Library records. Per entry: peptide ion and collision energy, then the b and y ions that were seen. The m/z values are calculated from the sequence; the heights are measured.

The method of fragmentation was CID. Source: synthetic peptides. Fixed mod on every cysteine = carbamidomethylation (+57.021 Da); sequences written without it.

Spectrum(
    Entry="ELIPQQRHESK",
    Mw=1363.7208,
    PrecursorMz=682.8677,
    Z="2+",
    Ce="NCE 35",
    peakList=[(234.145, 0.07, "y2"), (243.134, 0.14, "b2"), (356.218, 0.02, "b3"), (363.187, 0.02, "y3"), (433.248, 0.01, "b7 2+"), (453.271, 0.01, "b4"), (456.736, 0.02, "y7 2+"), (500.246, 0.03, "y4"), (501.778, 0.02, "b8 2+"), (505.262, 1.00, "y8 2+"), (561.804, 0.14, "y9 2+"), (566.299, 0.08, "b9 2+"), (581.329, 0.02, "b5"), (609.815, 0.16, "b10 2+"), (618.346, 0.34, "y10 2+"), (656.347, 0.08, "y5"), (784.406, 0.05, "y6"), (865.489, 0.03, "b7"), (912.465, 0.03, "y7"), (1002.548, 0.05, "b8"), (1009.517, 0.53, "y8"), (1122.601, 0.02, "y9"), (1131.591, 0.15, "b9"), (1218.623, 0.02, "b10"), (1235.686, 0.01, "y10")]
)

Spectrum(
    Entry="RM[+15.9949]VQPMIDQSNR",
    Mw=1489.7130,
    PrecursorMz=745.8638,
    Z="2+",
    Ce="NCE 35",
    peakList=[(289.162, 0.01, "y2"), (304.144, 0.01, "b2"), (376.194, 0.02, "y3"), (380.186, 0.01, "b6 2+"), (403.212, 0.02, "b3"), (432.206, 0.01, "y7 2+"), (480.732, 0.01, "y8 2+"), (494.241, 0.01, "b8 2+"), (504.252, 1.00, "y4"), (531.271, 0.07, "b4"), (558.270, 0.01, "b9 2+"), (594.296, 0.01, "y10 2+"), (619.279, 0.02, "y5"), (628.324, 0.02, "b5"), (667.813, 0.02, "y11 2+"), (732.363, 0.03, "y6"), (759.364, 0.01, "b6"), (863.404, 0.01, "y7"), (872.448, 0.06, "b7"), (960.457, 0.08, "y8"), (987.475, 0.57, "b8"), (1088.515, 0.01, "y9"), (1115.534, 0.03, "b9"), (1187.584, 0.02, "y10"), (1202.566, 0.02, "b10"), (1316.609, 0.02, "b11"), (1334.619, 0.04, "y11")]
)

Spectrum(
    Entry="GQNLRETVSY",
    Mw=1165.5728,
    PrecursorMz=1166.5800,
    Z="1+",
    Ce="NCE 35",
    peakList=[(368.182, 0.02, "y3"), (413.214, 0.12, "b4"), (469.229, 0.04, "y4"), (569.315, 0.63, "b5"), (598.272, 0.02, "y5"), (698.358, 0.38, "b6"), (754.373, 0.48, "y6"), (799.406, 0.29, "b7"), (867.457, 0.43, "y7"), (898.474, 0.44, "b8"), (981.500, 0.22, "y8"), (985.506, 1.00, "b9"), (1109.559, 0.02, "y9")]
)

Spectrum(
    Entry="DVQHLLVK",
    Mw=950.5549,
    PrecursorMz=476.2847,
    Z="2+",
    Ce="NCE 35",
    peakList=[(147.113, 0.17, "y1"), (215.103, 0.25, "b2"), (240.614, 0.01, "b4 2+"), (246.181, 0.27, "y2"), (297.156, 0.01, "b5 2+"), (305.208, 0.02, "y5 2+"), (343.161, 0.08, "b3"), (353.698, 0.01, "b6 2+"), (359.265, 0.27, "y3"), (369.237, 0.30, "y6 2+"), (403.232, 0.01, "b7 2+"), (418.771, 0.64, "y7 2+"), (472.349, 0.01, "y4"), (480.220, 0.06, "b4"), (593.304, 0.32, "b5"), (609.408, 1.00, "y5"), (706.388, 0.54, "b6"), (737.467, 0.94, "y6"), (805.457, 0.74, "b7"), (836.535, 0.01, "y7")]
)

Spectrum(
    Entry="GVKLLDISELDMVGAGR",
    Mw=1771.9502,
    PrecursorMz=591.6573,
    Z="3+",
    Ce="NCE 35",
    peakList=[(175.119, 0.01, "y1"), (230.137, 0.01, "y5 2+"), (232.140, 0.07, "y2"), (256.184, 0.01, "b5 2+"), (285.192, 0.02, "b3"), (295.658, 0.02, "y6 2+"), (303.178, 0.14, "y3"), (353.171, 0.02, "y7 2+"), (360.199, 1.00, "y4"), (370.239, 0.01, "b7 2+"), (398.276, 0.01, "b4"), (409.713, 0.02, "y8 2+"), (413.755, 0.02, "b8 2+"), (459.267, 0.33, "y5"), (474.234, 0.02, "y9 2+"), (478.277, 0.07, "b9 2+"), (511.360, 0.10, "b5"), (517.750, 0.07, "y10 2+"), (534.819, 0.20, "b10 2+"), (574.292, 0.11, "y11 2+"), (626.387, 0.03, "b6"), (631.806, 0.02, "y12 2+"), (657.852, 0.29, "b12 2+"), (688.348, 0.01, "y13 2+"), (705.335, 0.24, "y7"), (707.387, 0.51, "b13 2+"), (735.897, 0.11, "b14 2+"), (739.471, 0.13, "b7"), (744.890, 0.02, "y14 2+"), (771.416, 0.18, "b15 2+"), (799.927, 0.01, "b16 2+"), (808.937, 0.01, "y15 2+"), (818.419, 0.06, "y8"), (826.503, 0.02, "b8"), (858.472, 0.01, "y16 2+"), (947.461, 0.01, "y9"), (955.546, 0.10, "b9"), (1034.494, 0.02, "y10"), (1068.630, 0.01, "b10"), (1183.657, 0.02, "b11"), (1314.697, 0.01, "b12"), (1413.766, 0.01, "b13"), (1470.787, 0.01, "b14")]
)

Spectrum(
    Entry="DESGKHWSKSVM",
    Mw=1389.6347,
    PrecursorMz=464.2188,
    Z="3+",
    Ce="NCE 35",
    peakList=[(150.058, 0.08, "y1"), (245.077, 0.17, "b2"), (249.127, 0.02, "y2"), (259.116, 0.01, "b5 2+"), (276.147, 0.01, "y5 2+"), (327.646, 0.03, "b6 2+"), (332.109, 0.01, "b3"), (336.159, 0.01, "y3"), (369.186, 0.08, "y6 2+"), (389.130, 0.01, "b4"), (437.716, 0.11, "y7 2+"), (464.201, 0.01, "b8 2+"), (464.254, 0.01, "y4"), (501.763, 0.03, "y8 2+"), (517.225, 0.02, "b5"), (528.249, 0.04, "b9 2+"), (530.274, 0.19, "y9 2+"), (551.286, 0.13, "y5"), (571.765, 0.13, "b10 2+"), (573.790, 1.00, "y10 2+"), (621.299, 0.42, "b11 2+"), (638.311, 0.07, "y11 2+"), (654.284, 0.02, "b6"), (737.365, 0.08, "y6"), (840.363, 0.01, "b7"), (874.424, 0.04, "y7"), (927.396, 0.01, "b8"), (1002.519, 0.01, "y8"), (1055.490, 0.01, "b9"), (1059.540, 0.01, "y9")]
)

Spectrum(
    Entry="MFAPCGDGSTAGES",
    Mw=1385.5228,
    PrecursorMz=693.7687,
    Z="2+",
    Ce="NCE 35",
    peakList=[(235.092, 0.01, "y2"), (279.116, 0.12, "b2"), (292.114, 0.05, "y3"), (350.153, 0.63, "b3"), (363.151, 0.04, "y4"), (447.206, 0.02, "b4"), (464.199, 0.06, "y5"), (551.231, 0.04, "y6"), (607.237, 0.25, "b5"), (608.252, 0.21, "y7"), (664.258, 0.07, "b6"), (723.279, 0.05, "y8"), (779.285, 0.19, "b7"), (780.301, 0.24, "y9"), (836.307, 0.05, "b8"), (923.339, 0.10, "b9"), (940.331, 0.03, "y10"), (1024.386, 0.11, "b10"), (1037.384, 1.00, "y11"), (1095.423, 0.26, "b11"), (1108.421, 0.03, "y12"), (1152.445, 0.04, "b12"), (1281.487, 0.03, "b13")]
)